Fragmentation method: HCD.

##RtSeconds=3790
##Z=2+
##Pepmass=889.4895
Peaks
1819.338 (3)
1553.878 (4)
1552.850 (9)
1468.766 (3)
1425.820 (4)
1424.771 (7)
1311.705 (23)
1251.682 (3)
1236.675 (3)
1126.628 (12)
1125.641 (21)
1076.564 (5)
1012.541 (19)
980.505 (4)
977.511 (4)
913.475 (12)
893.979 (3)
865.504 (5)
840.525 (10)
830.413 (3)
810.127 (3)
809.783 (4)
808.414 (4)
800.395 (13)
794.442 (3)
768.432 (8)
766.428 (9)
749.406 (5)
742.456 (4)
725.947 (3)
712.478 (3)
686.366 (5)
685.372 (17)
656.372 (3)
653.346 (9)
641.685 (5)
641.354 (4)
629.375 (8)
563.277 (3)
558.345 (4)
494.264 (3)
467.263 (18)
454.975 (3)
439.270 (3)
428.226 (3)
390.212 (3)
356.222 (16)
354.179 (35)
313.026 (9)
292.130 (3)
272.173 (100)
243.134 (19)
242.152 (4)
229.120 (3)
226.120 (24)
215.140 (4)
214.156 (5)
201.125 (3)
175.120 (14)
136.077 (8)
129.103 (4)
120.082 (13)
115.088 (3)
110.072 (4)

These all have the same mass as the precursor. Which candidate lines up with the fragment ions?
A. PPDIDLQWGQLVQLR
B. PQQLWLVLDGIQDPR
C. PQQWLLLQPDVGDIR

PQQLWLVLDGIQDPR, option B. b and y ions matched in the spectrum: 1 for A, 16 for B and 9 for C.

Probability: 99%
Identified fragments: 272.173 y2 | 354.179 b3 | 226.120 b2 | 1311.705 y11 | 1125.641 y10 | 1012.541 y9 | 467.263 b4 | 685.372 y6 | 175.120 y1 | 800.395 y7 | 913.475 y8 | 1552.850 y13 | 766.428 b6 | 653.346 b5 | 1424.771 y12 | 749.406 b6-NH3 | 214.156 int. QL-CO | 1076.564 b9-NH3 | 865.504 b7 | 242.152 int. QL | 201.125 int. LD-CO | 439.270 a4 | 229.120 int. LD